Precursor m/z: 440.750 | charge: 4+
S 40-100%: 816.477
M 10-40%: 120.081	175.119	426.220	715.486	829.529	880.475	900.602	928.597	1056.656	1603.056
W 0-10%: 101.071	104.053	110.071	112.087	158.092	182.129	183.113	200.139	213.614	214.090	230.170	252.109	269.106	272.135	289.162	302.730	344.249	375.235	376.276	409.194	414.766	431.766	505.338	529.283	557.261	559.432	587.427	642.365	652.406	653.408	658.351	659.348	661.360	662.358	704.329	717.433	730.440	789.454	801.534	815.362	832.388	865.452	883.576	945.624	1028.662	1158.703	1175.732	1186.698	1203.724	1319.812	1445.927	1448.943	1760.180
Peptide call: [TMT6plex]-K[TMT6plex]QNVQFMHNR, probability 99%
Modifications: a TMT 6/10/11-plex tag on the N-terminus and a TMT 6/10/11-plex tag on K1; Chemical formula: C71[13C]8H128N22[15N]2O19S; Intensity explained: 50%; From protein: Ubiquitin carboxyl-terminal hydrolase 9X (USP9X, Q93008); Position in protein: 1993-2002; Measured neutral mass: 1758.971 Da; Stretches of unproven order: none
Peaks accounted for:
- immonium Q, 101.071
- immonium M, 104.053
- immonium H, 110.071
- immonium R-17, 112.087
- immonium F, 120.081
- y1-17, 158.092
- y1, 175.119
- y3^2, 213.614
- cleaved tag, 230.170
- internal-HN, 252.109
- internal-MH, 269.106
- y2-17, 272.135
- y2, 289.162
- y3-17, 409.194
- y3, 426.220
- y4, 557.261
- a1, 559.432
- b1, 587.427
- y5, 704.329
- b2, 715.486
- a3, 801.534
- y6-17, 815.362
- b3, 829.529
- y6, 832.388
- a4, 900.602
- b4, 928.597
- a5, 1028.662
- b5, 1056.656
- a6, 1175.732
- b6-17, 1186.698
- b6, 1203.724

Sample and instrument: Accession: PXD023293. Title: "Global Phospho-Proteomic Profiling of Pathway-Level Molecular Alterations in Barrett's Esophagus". Sample organism: Homo sapiens. Sample details: material: esophageal biopsy; multiplexed: Barrett's esophagus, paired adjacent normal and non-Barrett's control biopsies. The proteins were cleaved with trypsin. Mass spectrometer: Q Exactive HF-X. Fragments with a clear isotope pattern were recalculated as singly charged ions.